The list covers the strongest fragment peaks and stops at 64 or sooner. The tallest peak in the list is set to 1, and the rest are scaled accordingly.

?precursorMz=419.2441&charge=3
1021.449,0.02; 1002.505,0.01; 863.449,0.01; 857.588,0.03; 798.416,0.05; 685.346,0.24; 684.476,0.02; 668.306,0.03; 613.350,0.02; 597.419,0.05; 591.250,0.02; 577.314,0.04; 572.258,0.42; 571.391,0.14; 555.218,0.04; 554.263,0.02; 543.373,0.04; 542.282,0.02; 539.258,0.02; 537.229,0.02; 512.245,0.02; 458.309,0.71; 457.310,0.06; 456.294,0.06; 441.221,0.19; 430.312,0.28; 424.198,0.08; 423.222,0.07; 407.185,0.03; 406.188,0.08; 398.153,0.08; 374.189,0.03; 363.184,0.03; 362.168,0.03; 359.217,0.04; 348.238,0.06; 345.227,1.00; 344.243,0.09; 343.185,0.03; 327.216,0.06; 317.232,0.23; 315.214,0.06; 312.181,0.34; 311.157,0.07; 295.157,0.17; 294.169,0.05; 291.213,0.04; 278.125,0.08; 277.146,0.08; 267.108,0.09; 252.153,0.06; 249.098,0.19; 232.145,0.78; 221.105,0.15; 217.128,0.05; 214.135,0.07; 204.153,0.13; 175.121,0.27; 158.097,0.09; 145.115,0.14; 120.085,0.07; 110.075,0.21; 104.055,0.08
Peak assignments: 175.121 [y1 +R], 312.181 [y2 +H], 441.221 [y3 +E], 572.258 [y4 +M], 685.346 [y5 +L], 798.416 [y6 +L], 232.145 [b1 +(itraq4)-S], 345.227 [b2 +L], 458.309 [b3 +I], 571.391 [b4 +L], 684.476 [b5 +L], 294.169 [y2-H2O], 295.157 [y2-NH3], 424.198 [y3-NH3], 278.125 [y4-NH3++], 668.306 [y5-NH3], 327.216 [b2-H2O], 317.232 [a2], 430.312 [a3], 249.098 [internal EH-H2O], 267.108 [internal EH], 398.153 [internal MEH], 104.055 [imm M]
Candidate peptides:
#1 (itraq4)-SLILLMEHR [firm, 99%]
Mods: an iTRAQ 4-plex tag on the N-terminus
Chemical formula: C53[13C]3H98N15[15N]O14S
Intensity explained: 71%
Bonds covered: 8 of 8
Protein: YbhB/YbcL family Raf kinase inhibitor-like protein (DN052_12595, A0A2W1KCW1)
Protein positions: 43-51
Neutral mass: 1254.710 Da

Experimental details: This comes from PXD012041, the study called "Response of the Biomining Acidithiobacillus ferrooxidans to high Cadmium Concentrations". Biological source: Acidithiobacillus ferrooxidans ATCC 53993. Sample details: strain: ATCC 53993; material: cells; itraq mix: control (114), adapted to 100 mM CdSO4 (115), 60 min shock in 75 mM CdSO4 (116). Proteins were proteolysed with trypsin. Note that the instrument was TripleTOF 5600.